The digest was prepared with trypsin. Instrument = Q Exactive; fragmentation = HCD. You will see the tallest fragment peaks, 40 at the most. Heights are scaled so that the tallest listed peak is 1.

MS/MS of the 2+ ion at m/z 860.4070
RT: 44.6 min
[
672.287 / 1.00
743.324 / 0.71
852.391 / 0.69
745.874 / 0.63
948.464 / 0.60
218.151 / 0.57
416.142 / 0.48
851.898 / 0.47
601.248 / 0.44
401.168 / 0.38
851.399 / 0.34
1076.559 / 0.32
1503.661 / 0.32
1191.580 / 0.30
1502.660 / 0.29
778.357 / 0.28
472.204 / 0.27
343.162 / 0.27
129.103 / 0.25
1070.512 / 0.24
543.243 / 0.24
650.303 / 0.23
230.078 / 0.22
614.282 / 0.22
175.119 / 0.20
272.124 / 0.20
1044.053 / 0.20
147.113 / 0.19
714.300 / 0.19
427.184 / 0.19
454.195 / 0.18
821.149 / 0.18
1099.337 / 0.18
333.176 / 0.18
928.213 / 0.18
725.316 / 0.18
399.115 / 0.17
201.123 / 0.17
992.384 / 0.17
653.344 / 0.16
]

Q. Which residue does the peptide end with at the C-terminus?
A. Lysine, i.e. K.

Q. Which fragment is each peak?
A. y1-H2O at 129.103; y1 at 147.113; y2-NH3 at 201.123; y2 at 218.151; b2 at 230.078; y3 at 333.176; b4-NH3 at 399.115; b4 at 416.142; y6 at 650.303; b14-NH3++ at 743.324; y14++ at 745.874; y7 at 778.357; precursor-H2O++ at 851.399; precursor-NH3++ at 851.898; y9 at 948.464; b10 at 1070.512; y10 at 1076.559; y11 at 1191.580; b14 at 1502.660; b14 iso1 at 1503.661

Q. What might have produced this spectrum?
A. NDADLDKGIQTSEDAK
Probability: 0.99
Other contenders: -

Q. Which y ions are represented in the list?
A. y1, y2, y3, y6, y7, y9, y10, y11 and y14.

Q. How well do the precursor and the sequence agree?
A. Compared with the calculated m/z (860.4052), the error amounts to +2.1 ppm.